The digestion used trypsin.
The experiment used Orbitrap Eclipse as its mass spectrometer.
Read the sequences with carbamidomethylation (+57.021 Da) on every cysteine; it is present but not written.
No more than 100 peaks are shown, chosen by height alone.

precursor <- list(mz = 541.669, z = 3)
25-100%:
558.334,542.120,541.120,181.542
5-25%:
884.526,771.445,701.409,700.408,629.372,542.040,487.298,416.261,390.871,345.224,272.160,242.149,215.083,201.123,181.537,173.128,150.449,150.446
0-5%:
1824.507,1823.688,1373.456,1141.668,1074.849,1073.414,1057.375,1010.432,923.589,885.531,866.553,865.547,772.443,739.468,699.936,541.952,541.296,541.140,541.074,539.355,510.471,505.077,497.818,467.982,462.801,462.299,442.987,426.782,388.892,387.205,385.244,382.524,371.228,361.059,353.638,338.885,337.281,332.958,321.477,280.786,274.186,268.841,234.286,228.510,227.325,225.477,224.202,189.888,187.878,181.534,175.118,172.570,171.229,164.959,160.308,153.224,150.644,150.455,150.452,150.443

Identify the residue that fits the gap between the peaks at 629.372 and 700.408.
gap=71.036; residue=alanine (A); residue mass=71.037

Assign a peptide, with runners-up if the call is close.
  SLALLGALLAAAAAAAVR, probability 99%

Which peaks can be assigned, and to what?
175.118 [y1], 274.186 [y2], 345.224 [y3], 416.261 [y4], 487.298 [y5], 558.334 [y6], 629.372 [y7], 700.408 [y8], 771.445 [y9], 884.526 [y10], 201.123 [b2], 272.160 [b3], 385.244 [b4], 739.468 [b8], 923.589 [b10], 173.128 [a2], 242.149 [internal LGA], 701.409 [y8 iso1], 772.443 [y9 iso1], 885.531 [y10 iso1]

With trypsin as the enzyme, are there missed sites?
None were missed.